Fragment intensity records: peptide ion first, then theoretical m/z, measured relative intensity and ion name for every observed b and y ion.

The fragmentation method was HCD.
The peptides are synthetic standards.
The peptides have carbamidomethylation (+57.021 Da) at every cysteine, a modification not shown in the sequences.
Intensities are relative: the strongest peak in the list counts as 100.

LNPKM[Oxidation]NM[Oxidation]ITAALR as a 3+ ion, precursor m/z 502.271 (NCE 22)
175.1190 1 y1
228.1343 22 b2
266.1661 1 y5^2
288.2030 1 y2
325.1870 2 b3
359.2401 2 y3
430.2773 5 y4
431.2015 4 b7^2
487.7435 2 b8^2
526.7650 1 y9^2
531.3250 14 y5
538.2674 1 b9^2
573.7859 1 b10^2
590.8125 2 y10^2
600.3174 1 b5
639.3389 100 y11^2
644.4090 3 y6
696.3604 7 y12^2
714.3604 1 b6
791.4444 1 y7
861.3958 1 b7
905.4873 1 y8
1052.5227 1 y9

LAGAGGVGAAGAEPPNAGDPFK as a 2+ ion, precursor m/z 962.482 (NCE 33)
147.1128 3 y1
185.1284 3 b2
242.1499 10 b3
294.1812 3 y2
313.1870 3 b4
370.2085 2 b5
391.2340 25 y3
427.2299 7 b6
506.2609 3 y4
526.2984 6 b7
563.2824 8 y5
583.3198 3 b8
634.3195 8 y6
654.3569 3 b9
725.3940 2 b10
748.3624 4 y7
782.4155 2 b11
845.4152 11 y8
853.4526 2 b12
942.4680 100 y9
982.4952 2 b13
1071.5105 8 y10
1142.5476 5 y11
1199.5691 25 y12
1270.6062 17 y13
1341.6433 6 y14
1398.6648 25 y15
1497.7333 2 y16
1554.7546 2 y17
1611.7761 2 y18

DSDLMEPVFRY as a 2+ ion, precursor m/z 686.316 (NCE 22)
182.0812 4 y1
203.0663 3 b2
318.0932 41 b3
338.1823 9 y2
341.1896 1 y5^2
431.1772 39 b4
471.2311 2 y7^2
485.2507 7 y3
527.7731 2 y8^2
562.2177 23 b5
584.3191 2 y4
585.2866 2 y9^2
595.7792 5 b10^2
681.3719 100 y5
691.2603 28 b6
788.3131 1 b7
810.4145 66 y6
887.3815 3 b8
941.4550 62 y7
1034.4500 3 b9
1054.5391 8 y8
1169.5659 5 y9
1190.5510 2 b10

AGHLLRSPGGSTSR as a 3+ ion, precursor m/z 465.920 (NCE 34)
129.0659 4 b2
175.1190 20 y1
266.1248 23 b3
324.7007 4 b6^2
368.2166 7 b7^2
452.7334 10 y9^2
507.2521 6 y5
509.2754 51 y10^2
564.2736 10 y6
565.8174 100 y11^2
634.3469 8 y12^2
661.3264 12 y7
662.8577 8 y13^2
748.3584 4 y8

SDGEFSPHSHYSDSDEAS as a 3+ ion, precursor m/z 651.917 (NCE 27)
177.0870 22 y2
203.0663 27 b2
260.0877 9 b3
389.1303 13 b4
536.1987 5 b5
541.2203 1 b10^2
622.7520 5 b11^2
623.2308 7 b6
666.2604 5 y12^2
666.2680 5 b12^2
709.7764 2 y13^2
723.7815 34 b13^2
767.2975 8 b14^2
783.3106 3 y14^2
824.8110 78 b15^2
857.3424 4 b8
876.3426 8 y16^2
889.3323 100 b16^2
924.8508 28 b17^2
944.3745 2 b9
1081.4333 4 b10
1244.4967 7 b11
1331.5134 3 y12
1331.5287 3 b12
1446.5557 4 b13
1533.5876 1 b14

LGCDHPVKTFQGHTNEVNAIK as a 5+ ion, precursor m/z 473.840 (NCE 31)
147.1128 100 y1
171.1128 22 b2
260.1969 30 y2
331.2340 21 y3
445.2769 47 y4
513.2723 7 y9^2
529.6144 5 y14^3
541.7831 13 y10^2
544.3453 29 y5
564.9352 21 b15^3
578.2844 5 b10^2
583.2293 6 b5
594.9881 24 y16^3
605.8124 16 y11^2
607.9494 29 b16^3
640.6744 7 y17^3
670.8244 12 b12^2
673.3879 30 y6
679.0167 19 y18^3
679.3466 45 y12^2
729.8704 30 y13^2
739.3539 10 b13^2
787.4308 20 y7
793.9179 21 y14^2
843.4521 4 y15^2
888.4785 14 y8
891.9785 24 y16^2
911.4205 12 b16^2
1082.5588 6 y10

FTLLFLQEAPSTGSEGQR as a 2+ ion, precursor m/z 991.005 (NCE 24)
175.1190 3 y1
249.1234 1 b2
303.1775 1 y2
360.1990 5 y3
362.2074 8 b3
475.2915 12 b4
489.2416 2 y4
576.2736 1 y5
622.3599 13 b5
623.7866 1 y12^2
633.2951 6 y6
680.3286 1 y13^2
734.3428 3 y7
735.4440 9 b6
753.8628 1 y14^2
810.4048 2 y15^2
821.3748 3 y8
863.5026 6 b7
866.9468 1 y16^2
918.4276 100 y9
989.4647 47 y10
992.5452 12 b8
1063.5823 13 b9
1118.5072 31 y11
1160.6350 1 b10
1246.5658 34 y12
1359.6499 22 y13
1506.7183 14 y14
1619.8024 2 y15
1621.8108 1 b15
1806.8909 1 b17

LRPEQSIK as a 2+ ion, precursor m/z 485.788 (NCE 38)
147.1128 100 y1
270.1924 18 b2
312.6768 17 b5^2
496.2878 31 b4
624.3464 24 b5
701.3828 16 y6
711.3784 75 b6
824.4625 12 b7

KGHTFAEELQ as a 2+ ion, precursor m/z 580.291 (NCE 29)
147.0764 100 y1
186.1237 1 b2
260.1605 25 y2
323.1826 3 b3
386.1928 4 b7^2
389.2031 2 y3
424.2303 2 b4
450.7141 23 b8^2
507.2562 15 b9^2
571.2987 20 b5
589.2828 1 y5
642.3358 4 b6
736.3512 1 y6
771.3784 11 b7
900.4210 34 b8
1013.5051 35 b9

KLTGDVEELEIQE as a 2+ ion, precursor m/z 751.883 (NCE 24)
148.0604 10 y1
242.1863 2 b2
276.1190 82 y2
343.2340 3 b3
389.2031 27 y3
436.7216 4 b8^2
493.2637 11 b9^2
515.2824 4 b5
518.2457 7 y4
557.7850 40 b10^2
614.3270 26 b11^2
631.3297 4 y5
678.3563 12 b12^2
743.3934 15 b7
760.3723 2 y6
872.4360 23 b8
889.4149 3 y7
985.5201 33 b9
1114.5626 100 b10
1227.6467 69 b11
1355.7053 3 b12